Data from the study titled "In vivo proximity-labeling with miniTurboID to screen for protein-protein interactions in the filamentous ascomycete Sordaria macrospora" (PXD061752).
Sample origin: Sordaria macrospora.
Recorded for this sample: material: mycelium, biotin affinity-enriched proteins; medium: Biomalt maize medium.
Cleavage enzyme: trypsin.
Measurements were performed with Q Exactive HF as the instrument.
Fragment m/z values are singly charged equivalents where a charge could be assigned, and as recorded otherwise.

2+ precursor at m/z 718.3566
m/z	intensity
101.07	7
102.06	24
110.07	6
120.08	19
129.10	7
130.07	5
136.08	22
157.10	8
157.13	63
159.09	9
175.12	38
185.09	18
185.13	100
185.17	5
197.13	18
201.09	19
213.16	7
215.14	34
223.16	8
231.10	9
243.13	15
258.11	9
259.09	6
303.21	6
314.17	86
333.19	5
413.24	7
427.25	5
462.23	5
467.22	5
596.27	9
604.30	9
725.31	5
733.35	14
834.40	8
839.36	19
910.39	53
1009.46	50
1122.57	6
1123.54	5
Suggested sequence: LAEIVANEEYER (confidence 99%)
Mods: none
Theoretical neutral mass: 1434.6991 Da
Backbone bonds with an ion: 9 of 11
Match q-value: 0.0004
Measured neutral mass: 1434.699 Da
Cleavage: one end was not made by the enzyme
Peak identities:
101.07	7	unassigned
102.06	24	imm(E)
110.07	6	unassigned
120.08	19	unassigned
129.10	7	unassigned
130.07	5	unassigned
136.08	22	imm(Y)
157.10	8	unassigned
157.13	63	a2
159.09	9	unassigned
175.12	38	y1
185.09	18	unassigned
185.13	100	b2
185.17	5	int(IV-CO)
197.13	18	unassigned
201.09	19	int(AE)
213.16	7	int(IV)
215.14	34	int(EI-CO)
223.16	8	unassigned
231.10	9	int(EE-CO)
243.13	15	int(EI)
258.11	9	unassigned
259.09	6	int(EE)
303.21	6	unassigned
314.17	86	b3
333.19	5	unassigned
413.24	7	int(AEIV)
427.25	5	b4
462.23	5	unassigned
467.22	5	y3
596.27	9	y4
604.30	9	unassigned
725.31	5	y5
733.35	14	unassigned
834.40	8	unassigned
839.36	19	y6
910.39	53	y7
1009.46	50	y8
1122.57	6	unassigned
1123.54	5	unassigned